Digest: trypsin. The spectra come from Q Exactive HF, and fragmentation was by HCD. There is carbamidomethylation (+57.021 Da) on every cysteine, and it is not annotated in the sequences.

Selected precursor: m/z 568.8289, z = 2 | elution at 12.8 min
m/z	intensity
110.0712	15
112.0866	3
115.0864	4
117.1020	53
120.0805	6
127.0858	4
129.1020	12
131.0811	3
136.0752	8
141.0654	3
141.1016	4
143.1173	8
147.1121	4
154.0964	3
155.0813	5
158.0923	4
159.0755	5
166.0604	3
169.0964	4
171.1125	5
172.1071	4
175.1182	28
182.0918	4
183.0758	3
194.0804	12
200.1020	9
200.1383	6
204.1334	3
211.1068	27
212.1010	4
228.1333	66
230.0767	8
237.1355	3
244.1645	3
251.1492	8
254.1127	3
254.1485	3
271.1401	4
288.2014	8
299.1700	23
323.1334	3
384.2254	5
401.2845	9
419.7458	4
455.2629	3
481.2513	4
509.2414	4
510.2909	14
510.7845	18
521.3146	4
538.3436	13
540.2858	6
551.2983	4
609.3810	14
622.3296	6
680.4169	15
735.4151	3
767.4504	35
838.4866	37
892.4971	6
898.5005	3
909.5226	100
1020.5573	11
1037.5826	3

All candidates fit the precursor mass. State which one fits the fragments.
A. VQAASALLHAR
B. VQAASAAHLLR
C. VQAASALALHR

Answer: B
Count the b and y ions that match: 12 for A, 15 for B and 12 for C.

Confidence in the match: near certain
Peak labels: 175.1182: y(1) | 288.2014: y(2) | 401.2845: y(3) | 538.3436: y(4) | 609.3810: y(5) | 680.4169: y(6) | 767.4504: y(7) | 384.2254: y(7)^2 | 838.4866: y(8) | 419.7458: y(8)^2 | 909.5226: y(9) | 455.2629: y(9)^2 | 1037.5826: y(10) | 228.1333: b(2) | 299.1700: b(3) | 158.0923: y(1)-17 | 521.3146: y(4)-17 | 892.4971: y(9)-17 | 1020.5573: y(10)-17 | 510.2909: y(10)-18^2 | 510.7845: y(10)-17^2 | 211.1068: b(2)-17 | 200.1383: a(2) | 131.0811: int AS-28 | 141.0654: int AS-18 | 159.0755: int AS | 172.1071: int QA-28 | 200.1020: int QA | 251.1492: int HL | 271.1401: int QAA | 110.0712: imm(H) | 112.0866: imm(R-17)